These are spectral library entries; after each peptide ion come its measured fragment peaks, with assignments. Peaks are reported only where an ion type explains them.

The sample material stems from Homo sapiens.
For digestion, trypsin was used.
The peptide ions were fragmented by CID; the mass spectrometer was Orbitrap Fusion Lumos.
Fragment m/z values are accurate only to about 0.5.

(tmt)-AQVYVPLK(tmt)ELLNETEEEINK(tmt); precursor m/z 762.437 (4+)
376.24 0.196 <y1>
377.18 0.033 <y1 isotope>
473.30 0.158 <y2-17>
490.32 1.000 <y2>
491.29 0.224 <y2 isotope>
586.38 0.117 <y3-17>
603.45 0.421 <y3>
604.41 0.088 <y3 isotope>
679.60 0.142 <b8^2>
691.36 0.039 <b4>
714.45 0.103 <y4-18>
732.36 0.182 <y4>
733.43 0.027 <y4 isotope>
744.21 0.105 <b9^2>
790.50 0.117 <b5>
791.48 0.030 <b5 isotope>
800.63 0.185 <b10^2>
845.40 0.048 <y12^2>
857.30 0.738 <b11^2>
861.58 0.052 <y5>
914.28 0.204 <b12^2>
978.86 0.430 <b13^2>
990.49 0.045 <y6>
991.65 0.027 <y6 isotope>
1029.32 0.668 <b14^2>
1093.84 0.694 <b15^2>
1158.48 0.157 <b16^2>
1222.81 0.486 <b17^2>
Confidence: 0.99